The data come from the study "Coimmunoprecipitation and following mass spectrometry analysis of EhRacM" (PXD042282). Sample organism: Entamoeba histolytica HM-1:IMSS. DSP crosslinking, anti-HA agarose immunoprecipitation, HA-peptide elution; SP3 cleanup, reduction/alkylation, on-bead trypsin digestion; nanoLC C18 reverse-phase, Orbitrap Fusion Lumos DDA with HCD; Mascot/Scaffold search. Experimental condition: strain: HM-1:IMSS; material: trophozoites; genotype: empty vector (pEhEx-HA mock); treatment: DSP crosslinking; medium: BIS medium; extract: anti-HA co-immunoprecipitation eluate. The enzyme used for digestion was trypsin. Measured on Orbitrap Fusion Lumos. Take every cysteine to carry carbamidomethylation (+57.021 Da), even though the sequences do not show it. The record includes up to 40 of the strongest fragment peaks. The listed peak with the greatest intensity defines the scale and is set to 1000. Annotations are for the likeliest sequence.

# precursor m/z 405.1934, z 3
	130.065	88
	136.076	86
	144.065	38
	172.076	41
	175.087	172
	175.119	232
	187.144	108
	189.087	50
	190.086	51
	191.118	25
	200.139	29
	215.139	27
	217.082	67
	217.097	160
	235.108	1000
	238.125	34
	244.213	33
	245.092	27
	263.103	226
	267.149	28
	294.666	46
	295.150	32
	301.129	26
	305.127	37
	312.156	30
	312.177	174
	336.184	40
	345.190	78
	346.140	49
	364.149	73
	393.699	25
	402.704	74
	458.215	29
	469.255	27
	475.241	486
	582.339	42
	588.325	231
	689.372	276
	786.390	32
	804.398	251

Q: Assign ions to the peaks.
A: Imm-Y (136.076) | y1 (175.119) | int TL-CO (187.144) | int DT-CO (189.087) | int TL (215.139) | int DT (217.082) | a2 (235.108) | y3^2 (238.125) | b2-H2O (245.092) | b2 (263.103) | y4^2 (294.666) | y2-NH3 (295.150) | int YH (301.129) | y2 (312.177) | y5-H2O^2 (336.184) | y5^2 (345.190) | int FDT-H2O (346.140) | int FDT (364.149) | y6-H2O^2 (393.699) | y6^2 (402.704) | y3-NH3 (458.215) | y3 (475.241) | y4 (588.325) | y5 (689.372) | y6-H2O (786.390) | y6 (804.398)

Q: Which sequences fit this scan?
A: {"DFFDTLYHR": "confident"}

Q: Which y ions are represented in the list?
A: y1, y2, y3, y4, y5 and y6.

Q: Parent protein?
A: J domain-containing protein (EHI_188910, C4M2V8), residues 795 to 803 (not unique: other genes encoding it, 1).

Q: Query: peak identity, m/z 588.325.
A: m/z: 588.325 | Ion: y4 | Description: the last 4 residues (LYHR), charge 1+